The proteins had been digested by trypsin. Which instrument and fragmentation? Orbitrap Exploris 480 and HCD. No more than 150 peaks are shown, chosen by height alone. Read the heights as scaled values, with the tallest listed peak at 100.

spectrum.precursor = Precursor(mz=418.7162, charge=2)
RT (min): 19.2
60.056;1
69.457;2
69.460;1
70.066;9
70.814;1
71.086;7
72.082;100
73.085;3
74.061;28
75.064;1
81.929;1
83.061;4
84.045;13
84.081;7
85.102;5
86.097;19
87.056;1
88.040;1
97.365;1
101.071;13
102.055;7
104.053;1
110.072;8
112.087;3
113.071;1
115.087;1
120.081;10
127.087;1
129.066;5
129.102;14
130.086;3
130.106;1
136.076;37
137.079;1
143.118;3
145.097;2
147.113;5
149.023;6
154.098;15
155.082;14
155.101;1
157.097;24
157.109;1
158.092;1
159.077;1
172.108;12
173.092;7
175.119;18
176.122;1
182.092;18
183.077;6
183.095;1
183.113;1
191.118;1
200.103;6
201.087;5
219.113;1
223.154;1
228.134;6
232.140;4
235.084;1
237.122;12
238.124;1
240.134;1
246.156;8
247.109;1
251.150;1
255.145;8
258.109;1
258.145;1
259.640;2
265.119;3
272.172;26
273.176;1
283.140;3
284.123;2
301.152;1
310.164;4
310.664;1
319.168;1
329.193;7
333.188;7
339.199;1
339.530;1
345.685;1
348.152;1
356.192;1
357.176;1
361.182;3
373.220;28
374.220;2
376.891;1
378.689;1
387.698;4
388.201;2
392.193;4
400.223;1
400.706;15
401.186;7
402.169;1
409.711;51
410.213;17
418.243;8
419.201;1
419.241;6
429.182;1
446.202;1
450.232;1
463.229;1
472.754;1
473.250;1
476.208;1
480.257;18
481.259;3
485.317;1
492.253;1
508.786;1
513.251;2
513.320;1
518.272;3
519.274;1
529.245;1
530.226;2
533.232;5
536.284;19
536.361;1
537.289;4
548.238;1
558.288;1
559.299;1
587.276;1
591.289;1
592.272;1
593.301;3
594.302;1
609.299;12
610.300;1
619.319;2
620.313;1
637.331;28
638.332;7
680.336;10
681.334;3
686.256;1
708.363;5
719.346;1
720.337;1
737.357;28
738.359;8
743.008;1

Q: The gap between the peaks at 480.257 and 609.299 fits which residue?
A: The spacing comes out at 129.042. That corresponds to glutamate (E), residue mass 129.043.

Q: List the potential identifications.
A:
1. VGAEFTGR, very high, 99%

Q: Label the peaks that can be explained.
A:
- 175.12: y1
- 232.14: y2
- 333.19: y3
- 480.26: y4
- 609.30: y5
- 680.34: y6
- 737.36: y7
- 157.10: b2
- 228.13: b3
- 357.18: b4
- 157.11: y1-18
- 158.09: y1-17
- 463.23: y4-17
- 591.29: y5-18
- 592.27: y5-17
- 719.35: y7-18
- 720.34: y7-17
- 587.28: b6-18
- 129.10: a2
- 409.71: parent-18^2
- 258.11: GAE internal
- 348.15: AEF internal
- 72.08: imm. V
- 74.06: imm. T
- 84.05: imm. E-18
- 102.06: imm. E
- 112.09: imm. R-17
- 120.08: imm. F
- 73.09: imm. V+i
- 75.06: imm. T+i
- 130.11: a2+i
- 176.12: y1+i
- 410.21: parent-18^2+i
- 481.26: y4+i
- 610.30: y5+i
- 681.33: y6+i
- 738.36: y7+i